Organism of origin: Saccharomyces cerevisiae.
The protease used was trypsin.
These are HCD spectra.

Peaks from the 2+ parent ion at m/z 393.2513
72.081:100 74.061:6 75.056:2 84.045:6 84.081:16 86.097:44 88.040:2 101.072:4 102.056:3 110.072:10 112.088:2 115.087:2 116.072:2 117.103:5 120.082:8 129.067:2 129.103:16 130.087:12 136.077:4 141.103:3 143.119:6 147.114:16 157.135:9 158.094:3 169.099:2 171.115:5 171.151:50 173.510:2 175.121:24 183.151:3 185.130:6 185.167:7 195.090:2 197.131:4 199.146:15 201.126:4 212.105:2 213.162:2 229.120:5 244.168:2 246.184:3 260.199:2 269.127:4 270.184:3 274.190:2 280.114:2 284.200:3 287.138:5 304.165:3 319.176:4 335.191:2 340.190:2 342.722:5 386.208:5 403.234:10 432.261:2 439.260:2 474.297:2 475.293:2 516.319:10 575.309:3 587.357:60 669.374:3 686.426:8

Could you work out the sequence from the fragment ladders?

For the precursor at m/z 393.2513 in charge state 2+, the neutral mass is 784.488 Da.

The y series is read from the C-terminus and starts from water plus a proton (19.018):
y1 175.121: +156.103 = R
y2 304.165: +129.044 = E
y3 403.234: +99.069 = V
y4 516.319: +113.085 = L/I
y5 587.357: +71.038 = A
y6 686.426: +99.069 = V
End of the y ladder to MH+: 99.07 = V

With a proton (1.007) as the starting point, the b ladder from the N-terminus reads:
b2 199.146: +198.139 = a gap consistent with V + V
b3 270.184: +71.038 = A

The spectrum matches VVAIVER, whose calculated mass is 784.481 Da. These steps cannot tell L from I.

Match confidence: high, 99%
Fragment ions:
72.081 imm(V)
587.357 y5
171.151 a2
86.097 imm(L/I)
175.121 y1
199.146 b2
516.319 y4
403.234 y3
157.135 int AI-CO
686.426 y6
185.167 int IV-CO
185.130 int AI
143.119 int VA-CO
84.045 imm(E-H2O)
229.120 int VE
287.138 y2-NH3
386.208 y3-NH3
171.115 int VA
201.126 int VE-CO
158.094 y1-NH3
102.056 imm(E)
284.200 int VAI
270.184 b3
304.165 y2
213.162 int IV
112.088 imm(R-NH3)